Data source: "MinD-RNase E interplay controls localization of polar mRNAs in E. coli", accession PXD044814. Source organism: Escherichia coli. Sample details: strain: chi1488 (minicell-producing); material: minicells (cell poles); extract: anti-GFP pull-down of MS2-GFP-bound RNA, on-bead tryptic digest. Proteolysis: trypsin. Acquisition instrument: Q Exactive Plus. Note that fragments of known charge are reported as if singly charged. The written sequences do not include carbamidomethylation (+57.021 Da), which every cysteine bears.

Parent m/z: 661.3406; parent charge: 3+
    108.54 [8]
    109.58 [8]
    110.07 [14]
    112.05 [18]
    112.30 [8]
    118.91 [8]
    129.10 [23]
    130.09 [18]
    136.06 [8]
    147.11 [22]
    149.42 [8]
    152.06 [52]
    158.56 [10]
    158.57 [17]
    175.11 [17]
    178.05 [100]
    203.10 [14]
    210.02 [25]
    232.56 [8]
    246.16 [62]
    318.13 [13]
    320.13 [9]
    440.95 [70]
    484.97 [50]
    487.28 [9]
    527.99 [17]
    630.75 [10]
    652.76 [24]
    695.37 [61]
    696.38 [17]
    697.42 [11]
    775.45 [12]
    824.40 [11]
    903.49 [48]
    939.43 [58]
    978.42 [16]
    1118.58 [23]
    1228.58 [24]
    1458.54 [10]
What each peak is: {"y1-H2O": 129.10, "y1-NH3": 130.09, "y1": 147.11, "y7": 695.37, "b7": 697.42, "y8": 824.40, "y9": 939.43}
What it could be:
- LKELAAATSSADEGASVAYK, 0.90
Elemental formula: C85H140N22O32; Mass error: -0.2 ppm; Explained intensity: 22%; Bond coverage: 5 of 19; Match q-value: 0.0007; From protein: UPF0381 protein YiiS (yiiS, P32162); Protein's organism: Escherichia coli; Residues the ladder does not order: L1-A7, T8-A11, G14-Y19